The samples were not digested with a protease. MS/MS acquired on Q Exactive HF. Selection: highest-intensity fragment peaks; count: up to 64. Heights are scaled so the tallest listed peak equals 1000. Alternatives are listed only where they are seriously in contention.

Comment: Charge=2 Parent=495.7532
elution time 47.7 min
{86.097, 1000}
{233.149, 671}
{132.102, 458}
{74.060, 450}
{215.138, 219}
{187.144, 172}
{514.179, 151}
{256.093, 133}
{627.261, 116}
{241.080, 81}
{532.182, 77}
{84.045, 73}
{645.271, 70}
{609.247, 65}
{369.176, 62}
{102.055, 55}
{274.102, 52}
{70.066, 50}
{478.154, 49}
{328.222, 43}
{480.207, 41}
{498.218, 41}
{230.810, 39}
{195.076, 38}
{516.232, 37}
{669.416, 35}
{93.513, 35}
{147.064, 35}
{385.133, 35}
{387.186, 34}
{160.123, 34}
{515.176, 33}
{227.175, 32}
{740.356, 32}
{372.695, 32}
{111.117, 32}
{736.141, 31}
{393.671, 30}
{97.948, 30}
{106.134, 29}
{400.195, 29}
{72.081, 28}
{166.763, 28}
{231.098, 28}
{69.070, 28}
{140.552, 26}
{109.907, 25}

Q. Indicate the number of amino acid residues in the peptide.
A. Residue count: 9.

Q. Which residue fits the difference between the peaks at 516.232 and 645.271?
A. Subtraction gives 129.039, which matches the residue mass of glutamate (E) (129.043).

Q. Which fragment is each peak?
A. 132.102 is y1 +L, 233.149 is y2 +T, 231.098 is b2 +TE, 516.232 is b5 +LGD, 645.271 is b6 +E, 215.138 is y2-H2O, 328.222 is y3-H2O, 498.218 is b5-H2O, 627.261 is b6-H2O, 74.060 is a1, 84.045 is Imm-E-H2O, 86.097 is Imm-L/I, 102.055 is Imm-E

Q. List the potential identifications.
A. TELGDELTL
Confidence in the match: 99%

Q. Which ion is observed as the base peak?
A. The peak at m/z 86.097 comes from Imm-L/I, that is, the immonium ion of leucine or isoleucine.

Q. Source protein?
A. Sterol regulatory element-binding protein 2 (SREBF2, Q12772), residues 17 to 25.

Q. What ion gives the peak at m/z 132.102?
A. Ion: y1. m/z: 132.102. Corresponds to the last residue (L), charge 1+.